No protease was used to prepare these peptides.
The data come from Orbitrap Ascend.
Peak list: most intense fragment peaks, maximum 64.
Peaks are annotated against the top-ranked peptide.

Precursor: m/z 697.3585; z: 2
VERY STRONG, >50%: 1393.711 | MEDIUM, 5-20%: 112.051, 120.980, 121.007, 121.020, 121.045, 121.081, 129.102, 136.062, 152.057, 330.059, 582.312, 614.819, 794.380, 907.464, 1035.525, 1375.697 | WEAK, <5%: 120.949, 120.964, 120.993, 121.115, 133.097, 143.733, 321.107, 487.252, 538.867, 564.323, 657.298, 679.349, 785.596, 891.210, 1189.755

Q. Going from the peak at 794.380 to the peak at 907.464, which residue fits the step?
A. The observed gap, 113.084, agrees with the residue mass of leucine or isoleucine (L/I), 113.084.

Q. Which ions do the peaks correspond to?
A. b4+ = 487.252, y4+ = 564.323, y9++ = 582.312, b10++ = 614.819, y5+ = 679.349, y6+ = 794.380, y7+ = 907.464, y8+ = 1035.525, p+ = 1393.711

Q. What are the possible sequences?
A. TEKQIDDNRKF (0.99)

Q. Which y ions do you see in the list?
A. y4, y5, y6, y7, y8 and y9.

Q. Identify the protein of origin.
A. Integrin alpha-6 (ITGA6, P23229), residues 944 to 954.

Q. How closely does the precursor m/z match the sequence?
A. The calculated value is m/z 697.3571, and the resulting error is +1.9 ppm.